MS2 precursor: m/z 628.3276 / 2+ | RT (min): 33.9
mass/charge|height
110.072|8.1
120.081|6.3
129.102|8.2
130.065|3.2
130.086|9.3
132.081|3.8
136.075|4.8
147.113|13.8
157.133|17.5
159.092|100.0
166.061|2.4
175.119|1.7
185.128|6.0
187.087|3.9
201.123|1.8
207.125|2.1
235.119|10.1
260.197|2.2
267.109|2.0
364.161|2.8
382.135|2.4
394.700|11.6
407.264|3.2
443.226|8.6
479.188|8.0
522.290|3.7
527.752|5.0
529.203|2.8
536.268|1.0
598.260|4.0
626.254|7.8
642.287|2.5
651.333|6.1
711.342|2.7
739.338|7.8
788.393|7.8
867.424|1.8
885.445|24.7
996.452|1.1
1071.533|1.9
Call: ALWPHEDFIK
Estimated confidence: near certain
Runners-up: none found
Modifications: none; Molecular formula: C61H86N14O15; Calculated mass: 1254.6397 Da; Precursor error: +0.7 ppm; Matched intensity: 90%; Bonds covered: 8 of 9
Assigned peaks: {"imm(W)": 159.092, "y(7)": 885.445, "a(2)": 157.133, "y(1)": 147.113, "y(6)²⁺": 394.700, "int(PH)": 235.119, "y(1)-NH3": 130.086, "y(7)²⁺": 443.226, "y(1)-H2O": 129.102, "imm(H)": 110.072, "int(PHED)": 479.188, "int(PHEDFI)": 739.338, "int(PHEDF)": 626.254, "y(6)": 788.393, "imm(F)": 120.081, "y(5)": 651.333, "b(2)": 185.128, "y(8)-NH3²⁺": 527.752, "y(4)": 522.290, "y(3)": 407.264, "int(HEDF)": 529.203, "int(PHE)": 364.161, "int(HED)": 382.135, "y(2)": 260.197, "int(PH-CO)": 207.125, "int(HE)": 267.109, "y(8)": 1071.533, "b(8)": 996.452, "y(8)²⁺": 536.268}

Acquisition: Proteolytic enzyme: trypsin. The instrument was Q Exactive.